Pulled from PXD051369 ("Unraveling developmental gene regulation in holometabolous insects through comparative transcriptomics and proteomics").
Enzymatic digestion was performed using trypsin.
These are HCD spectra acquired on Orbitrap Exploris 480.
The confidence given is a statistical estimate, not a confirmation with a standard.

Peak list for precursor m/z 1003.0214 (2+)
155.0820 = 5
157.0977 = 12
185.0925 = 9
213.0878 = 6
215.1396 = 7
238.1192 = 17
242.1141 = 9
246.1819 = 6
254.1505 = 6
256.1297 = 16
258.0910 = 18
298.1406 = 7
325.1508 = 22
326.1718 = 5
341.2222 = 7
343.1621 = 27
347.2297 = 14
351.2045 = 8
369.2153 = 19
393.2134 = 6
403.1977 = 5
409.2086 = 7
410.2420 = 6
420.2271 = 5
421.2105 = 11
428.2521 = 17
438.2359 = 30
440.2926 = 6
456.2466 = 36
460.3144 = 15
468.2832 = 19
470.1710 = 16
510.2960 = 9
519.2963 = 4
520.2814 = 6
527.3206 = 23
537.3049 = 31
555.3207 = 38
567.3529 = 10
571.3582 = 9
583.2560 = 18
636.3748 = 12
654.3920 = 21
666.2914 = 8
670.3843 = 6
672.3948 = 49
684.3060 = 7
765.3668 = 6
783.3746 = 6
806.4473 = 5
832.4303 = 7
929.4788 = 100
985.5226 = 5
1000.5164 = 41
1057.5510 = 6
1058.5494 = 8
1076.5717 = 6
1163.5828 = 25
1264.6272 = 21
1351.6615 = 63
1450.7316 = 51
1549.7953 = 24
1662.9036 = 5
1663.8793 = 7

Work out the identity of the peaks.
y2 +VK 246.1819 | y3 +T 347.2297 | y4 +I 460.3144 | y6 +PD 672.3948 | y7 +C(cam) 832.4303 | y8 +P 929.4788 | y9 +A 1000.5164 | y10 +Y 1163.5828 | y11 +T 1264.6272 | y12 +S 1351.6615 | y13 +V 1450.7316 | y14 +V 1549.7953 | b2 +SP 185.0925 | b3 +G 242.1141 | b4 +T 343.1621 | b5 +L 456.2466 | b6 +V 555.3207 | b11 1076.5717 | b4-H2O 325.1508 | b5-H2O 438.2359 | b6-H2O 537.3049 | b7-H2O 636.3748 | b11-H2O 1058.5494 | a2 157.0977 | a5 428.2521 | a6 527.3206 | internal-PG 155.0820 | internal-PD 213.0878 | internal-TL 215.1396 | internal-PGT-H2O 238.1192 | internal-PGT 256.1297 | internal-PC(cam) 258.0910 | internal-PDI 326.1718 | internal-PGTL 369.2153 | internal-PGTLV 468.2832 | internal-PC(cam)PD 470.1710 | internal-PGTLVV 567.3529 | internal-PC(cam)PDI 583.2560 | internal-PC(cam)PDIT 684.3060

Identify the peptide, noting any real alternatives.
- SPGTLVVSTYAPC(cam)PDITVK, probability 99%

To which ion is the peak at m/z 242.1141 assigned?
The peak at m/z 242.1141 is the ion b3, which here means the first 3 residues (SPG), charge 1+.

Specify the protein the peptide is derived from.
Phosphoribosylformylglycinamidine synthase (A0A8R1WNH8), residues 828 to 846.

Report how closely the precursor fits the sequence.
The expected m/z is 1003.0192, making the error +2.2 ppm.

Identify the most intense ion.
m/z 929.4788 is labelled y8, which refers to the last 8 residues (PCPDITVK), charge 1+.